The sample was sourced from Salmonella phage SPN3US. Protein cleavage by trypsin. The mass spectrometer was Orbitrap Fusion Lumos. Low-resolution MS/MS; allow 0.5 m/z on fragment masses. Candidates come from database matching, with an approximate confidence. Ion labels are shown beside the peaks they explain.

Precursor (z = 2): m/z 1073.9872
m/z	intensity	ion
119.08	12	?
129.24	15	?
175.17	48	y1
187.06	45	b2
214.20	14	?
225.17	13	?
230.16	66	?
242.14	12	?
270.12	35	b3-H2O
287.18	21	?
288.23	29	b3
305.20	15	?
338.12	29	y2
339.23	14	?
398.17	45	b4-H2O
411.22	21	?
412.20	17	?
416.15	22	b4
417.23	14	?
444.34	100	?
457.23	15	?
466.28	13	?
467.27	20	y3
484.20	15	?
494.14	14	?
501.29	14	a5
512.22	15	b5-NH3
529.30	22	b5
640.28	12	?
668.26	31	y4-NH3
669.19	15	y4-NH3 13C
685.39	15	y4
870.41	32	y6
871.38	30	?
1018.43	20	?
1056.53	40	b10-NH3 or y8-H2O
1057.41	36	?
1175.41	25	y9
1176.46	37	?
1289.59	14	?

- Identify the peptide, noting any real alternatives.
    GETQINTDLTGFGQW[Dioxidation]EYR | 90%